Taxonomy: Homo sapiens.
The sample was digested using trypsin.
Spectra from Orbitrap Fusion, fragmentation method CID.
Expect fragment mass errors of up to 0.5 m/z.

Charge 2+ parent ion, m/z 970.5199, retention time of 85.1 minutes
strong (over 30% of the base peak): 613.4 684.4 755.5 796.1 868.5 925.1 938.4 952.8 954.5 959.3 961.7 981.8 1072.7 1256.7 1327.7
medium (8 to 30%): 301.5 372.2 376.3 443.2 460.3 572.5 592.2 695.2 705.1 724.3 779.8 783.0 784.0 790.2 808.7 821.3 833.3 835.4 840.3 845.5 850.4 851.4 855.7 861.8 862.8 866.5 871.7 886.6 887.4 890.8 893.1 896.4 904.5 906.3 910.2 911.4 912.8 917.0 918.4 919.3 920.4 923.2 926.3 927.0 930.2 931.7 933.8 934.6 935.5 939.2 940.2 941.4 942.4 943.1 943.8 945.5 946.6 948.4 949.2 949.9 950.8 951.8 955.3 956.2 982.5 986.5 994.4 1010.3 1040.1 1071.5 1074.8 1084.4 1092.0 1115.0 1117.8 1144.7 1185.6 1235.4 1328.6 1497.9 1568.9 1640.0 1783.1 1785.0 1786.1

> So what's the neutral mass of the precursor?
1939.025 Da = 2 × (m/z − 1.00728).

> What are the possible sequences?
[TMT6plex]-AAAK[Acetyl]AALIYTC[Carbamidomethyl]TVC[Carbamidomethyl]R (confidence 99%)

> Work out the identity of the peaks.
mz,ion
868.5,b7
755.5,b6
959.3,y7
1072.7,y8
1327.7,y11
684.4,b5
613.4,b4
1256.7,y10
961.7,prec-H2O++
796.1,y6
981.8,b8
1568.9,y13
1640.0,y14
1185.6,y9
1497.9,y12
443.2,b3
1144.7,b9
372.2,b2
695.2,y5
942.4,y7-NH3
1328.6,y11 isotope

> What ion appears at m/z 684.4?
m/z 684.4 corresponds to b5, i.e. the first 5 residues (AAAKA), charge 1+.